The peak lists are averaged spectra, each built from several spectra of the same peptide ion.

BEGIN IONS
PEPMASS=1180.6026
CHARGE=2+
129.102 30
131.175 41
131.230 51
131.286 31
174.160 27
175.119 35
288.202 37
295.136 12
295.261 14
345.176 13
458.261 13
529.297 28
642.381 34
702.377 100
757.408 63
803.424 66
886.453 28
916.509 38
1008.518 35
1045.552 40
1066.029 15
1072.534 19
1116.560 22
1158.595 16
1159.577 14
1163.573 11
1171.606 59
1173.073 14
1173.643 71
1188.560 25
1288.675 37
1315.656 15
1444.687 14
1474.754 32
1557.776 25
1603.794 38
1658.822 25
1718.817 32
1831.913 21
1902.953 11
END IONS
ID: KTDLALDEWDKEITPSTELR (very strong, 99%)
Chemical formula: C103H166N26O37 | Bond coverage: 16 of 19 | Taxon: Escherichia coli
Peak identities:
m/z 175.119: y1
m/z 288.202: y2
m/z 345.176: b3
m/z 458.261: b4
m/z 529.297: b5
m/z 642.381: b6
m/z 702.377: y6
m/z 757.408: b7
m/z 803.424: y7
m/z 886.453: b8
m/z 916.509: y8
m/z 1008.518: y17^2+
m/z 1045.552: y9
m/z 1066.029: y18^2+
m/z 1072.534: b9
m/z 1116.560: y19^2+
m/z 1171.606: precursor-H2O^2+
m/z 1173.643: y10
m/z 1288.675: y11
m/z 1315.656: b11
m/z 1444.687: b12
m/z 1474.754: y12
m/z 1557.776: b13
m/z 1603.794: y13
m/z 1658.822: b14
m/z 1718.817: y14
m/z 1831.913: y15
m/z 1902.953: y16

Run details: Species sampled: Escherichia coli. The method of fragmentation was HCD.